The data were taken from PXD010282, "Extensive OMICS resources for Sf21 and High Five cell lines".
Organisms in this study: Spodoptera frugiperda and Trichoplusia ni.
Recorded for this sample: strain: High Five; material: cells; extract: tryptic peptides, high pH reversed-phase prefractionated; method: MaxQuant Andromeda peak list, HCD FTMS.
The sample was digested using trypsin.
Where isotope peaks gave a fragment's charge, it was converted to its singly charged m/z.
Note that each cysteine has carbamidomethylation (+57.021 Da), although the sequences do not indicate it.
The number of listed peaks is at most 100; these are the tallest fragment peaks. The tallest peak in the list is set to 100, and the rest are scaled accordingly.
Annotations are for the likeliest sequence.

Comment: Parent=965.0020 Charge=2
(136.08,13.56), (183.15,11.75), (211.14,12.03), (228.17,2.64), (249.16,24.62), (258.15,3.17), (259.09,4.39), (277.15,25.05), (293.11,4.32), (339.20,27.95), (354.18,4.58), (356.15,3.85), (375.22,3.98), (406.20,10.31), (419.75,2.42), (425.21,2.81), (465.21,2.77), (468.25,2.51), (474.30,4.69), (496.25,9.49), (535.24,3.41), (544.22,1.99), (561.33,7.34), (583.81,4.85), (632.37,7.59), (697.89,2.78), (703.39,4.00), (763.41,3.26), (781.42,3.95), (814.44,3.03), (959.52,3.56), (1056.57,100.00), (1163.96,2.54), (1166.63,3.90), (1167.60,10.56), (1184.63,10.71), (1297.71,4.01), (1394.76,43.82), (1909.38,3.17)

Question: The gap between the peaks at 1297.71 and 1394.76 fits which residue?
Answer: The peaks are 97.05 apart, matching proline (P) with residue mass 97.05.

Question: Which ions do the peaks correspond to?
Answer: 375.22: y(3) +VEK, 474.30: y(4) +V, 561.33: y(5) +S, 632.37: y(6) +A, 703.39: y(7) +A, 959.52: y(9) +QQ, 1056.57: y(10) +P, 1184.63: y(11) +Q, 1297.71: y(12) +I, 1394.76: y(13) +P, 697.89: y(13)++, 277.15: b(2) +LY, 406.20: b(3) +E, 535.24: b(4) +E, 258.15: y(2)-H2O, 814.44: y(8)-NH3, 1166.63: y(11)-H2O, 1167.60: y(11)-NH3, 583.81: y(11)-H2O++, 249.16: a(2), 183.15: internal PI-CO, 211.14: internal PI, 259.09: internal EE, 293.11: internal YE, 339.20: internal PIQ, 354.18: internal QPQ, 356.15: internal EEP, 425.21: internal PQQA, 496.25: internal PQQAA, 136.08: imm. Y

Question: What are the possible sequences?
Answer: LYEEPIQPQQAASVVEK
Confidence: 0.99

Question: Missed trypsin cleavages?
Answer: No, none.

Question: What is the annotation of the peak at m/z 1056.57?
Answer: m/z 1056.57, ion y(10), the last 10 residues (PQQAASVVEK), charge 1+.

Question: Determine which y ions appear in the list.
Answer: y3, y4, y5, y6, y7, y9, y10, y11, y12 and y13.

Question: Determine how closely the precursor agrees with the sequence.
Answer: The calculated m/z is 965.0018, so the error is +0.2 ppm.